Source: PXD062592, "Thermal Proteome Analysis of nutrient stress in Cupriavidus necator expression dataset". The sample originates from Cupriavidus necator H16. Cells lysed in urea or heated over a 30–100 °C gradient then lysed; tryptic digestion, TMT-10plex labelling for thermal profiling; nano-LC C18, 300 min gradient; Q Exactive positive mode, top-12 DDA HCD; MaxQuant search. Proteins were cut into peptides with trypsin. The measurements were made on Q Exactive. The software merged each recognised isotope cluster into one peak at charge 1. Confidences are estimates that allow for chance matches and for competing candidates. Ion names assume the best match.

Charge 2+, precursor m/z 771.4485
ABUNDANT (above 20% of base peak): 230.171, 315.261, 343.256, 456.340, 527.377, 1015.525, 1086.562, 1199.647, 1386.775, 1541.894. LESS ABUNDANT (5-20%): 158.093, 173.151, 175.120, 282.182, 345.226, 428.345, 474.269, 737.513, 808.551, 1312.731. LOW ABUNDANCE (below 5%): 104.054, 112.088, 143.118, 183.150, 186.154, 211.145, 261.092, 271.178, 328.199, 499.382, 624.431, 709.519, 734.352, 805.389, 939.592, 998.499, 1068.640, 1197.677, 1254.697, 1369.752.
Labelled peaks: 1541.894: precursor; 230.171: intact tag; 343.256: b_1; 1015.525: y_9; 456.340: b_2; 1199.647: y_11; 527.377: b_3; 1086.562: y_10; 315.261: a_1; 175.120: y_1; 345.226: y_3; 808.551: b_6; 474.269: y_4; 737.513: b_5; 428.345: a_2; 282.182: internal IAP; 158.093: y_1-NH3; 624.431: b_4; 939.592: b_7; 183.150: internal PI-CO; 805.389: y_7; 104.054: immonium M; 1068.640: b_8; 328.199: y_3-NH3; 1197.677: b_9; 1254.697: b_10; 499.382: a_3; 998.499: y_9-NH3; 211.145: internal PI; 709.519: a_5; 271.178: y_2-NH3; 112.088: immonium R-NH3; 734.352: y_6; 261.092: internal ME
Assignment: [TMT6plex]-LIAPIAMEEGLR, 99%
Chemical formula: C66[13C]4H121N16[15N]O19S | Calculated mass: 1540.8850 Da | Cleavages seen: 11 of 11 | Protein match: Elongation factor Tu (tuf1, Q0K5Z9) | Residues: 365-376 | Observed mass: 1540.882 Da | Residues the ladder does not order: none